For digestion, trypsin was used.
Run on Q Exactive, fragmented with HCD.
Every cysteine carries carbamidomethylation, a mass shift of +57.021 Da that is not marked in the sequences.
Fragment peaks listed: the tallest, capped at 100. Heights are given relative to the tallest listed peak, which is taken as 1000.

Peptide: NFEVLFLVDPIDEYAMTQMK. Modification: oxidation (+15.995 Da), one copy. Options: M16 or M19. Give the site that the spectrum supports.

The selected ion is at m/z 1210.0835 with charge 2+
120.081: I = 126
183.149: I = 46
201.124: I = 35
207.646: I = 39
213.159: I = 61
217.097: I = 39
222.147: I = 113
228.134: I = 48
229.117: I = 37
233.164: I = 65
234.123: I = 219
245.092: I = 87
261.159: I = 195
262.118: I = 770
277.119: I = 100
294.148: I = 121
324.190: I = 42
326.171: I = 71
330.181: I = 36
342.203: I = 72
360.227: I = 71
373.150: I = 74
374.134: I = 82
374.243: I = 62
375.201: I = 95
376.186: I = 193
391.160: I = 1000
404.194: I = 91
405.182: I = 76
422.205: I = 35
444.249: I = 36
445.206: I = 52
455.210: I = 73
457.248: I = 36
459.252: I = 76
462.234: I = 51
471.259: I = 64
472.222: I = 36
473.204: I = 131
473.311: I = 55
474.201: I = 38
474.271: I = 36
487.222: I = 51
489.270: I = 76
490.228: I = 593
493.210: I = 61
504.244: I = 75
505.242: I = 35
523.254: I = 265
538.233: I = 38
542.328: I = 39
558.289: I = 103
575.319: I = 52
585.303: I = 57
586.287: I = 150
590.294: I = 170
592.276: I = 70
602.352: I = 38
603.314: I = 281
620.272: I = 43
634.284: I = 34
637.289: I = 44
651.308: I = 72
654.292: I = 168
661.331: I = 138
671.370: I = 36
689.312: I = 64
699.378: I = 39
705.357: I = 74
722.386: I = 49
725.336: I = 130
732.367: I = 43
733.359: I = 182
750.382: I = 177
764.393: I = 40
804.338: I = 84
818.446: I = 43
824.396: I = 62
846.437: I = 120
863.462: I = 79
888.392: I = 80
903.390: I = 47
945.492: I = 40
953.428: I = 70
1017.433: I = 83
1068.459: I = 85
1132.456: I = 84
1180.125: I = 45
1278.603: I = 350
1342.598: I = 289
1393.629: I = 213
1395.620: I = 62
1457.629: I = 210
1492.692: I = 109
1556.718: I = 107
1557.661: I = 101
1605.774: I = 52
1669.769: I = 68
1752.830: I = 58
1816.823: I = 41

So it is M19: NFEVLFLVDPIDEYAMTQM(ox)K. The observation of y2 at 294.148, y3 at 422.205 and y4 at 523.254 is consistent with M19 and inconsistent with M16.

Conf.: 99%
Fragment ions:
391.160 → b3
262.118 → b2
490.228 → b4
1278.603 → y11-CH4SO
1342.598 → y11
603.314 → b5
523.254 → y4
234.123 → a2
1393.629 → y12-CH4SO
1457.629 → y12
261.159 → internal-LF
376.186 → internal-FEV
733.359 → b6-NH3
750.382 → b6
590.294 → y5-CH4SO
654.292 → y5
586.287 → b5-NH3
661.331 → y6-CH4SO
473.204 → b4-NH3
725.336 → y6
120.081 → imm. F
294.148 → y2
846.437 → b7-NH3
1492.692 → y13-CH4SO
277.119 → y2-NH3
404.194 → y3-H2O
245.092 → b2-NH3
1068.459 → y9-CH4SO
1132.456 → y9
1017.433 → y8
374.134 → b3-NH3
888.392 → y7
863.462 → b7
459.252 → y4-CH4SO
489.270 → internal-FEVL
405.182 → y3-NH3
373.150 → b3-H2O
455.210 → internal-PIDE
342.203 → internal-EVL
326.171 → internal-DPI
360.227 → internal-VLF
1669.769 → y14
233.164 → internal-LF-CO
689.312 → internal-PIDEYA
374.243 → internal-LFL
824.396 → y7-CH4SO
213.159 → internal-VL
585.303 → b5-H2O
473.311 → internal-VLFL
575.319 → a5
1605.774 → y14-CH4SO
462.234 → a4
722.386 → a6
732.367 → b6-H2O
324.190 → internal-EVL-H2O
229.117 → internal-EV
472.222 → b4-H2O
422.205 → y3
201.124 → internal-EV-CO
505.242 → y4-H2O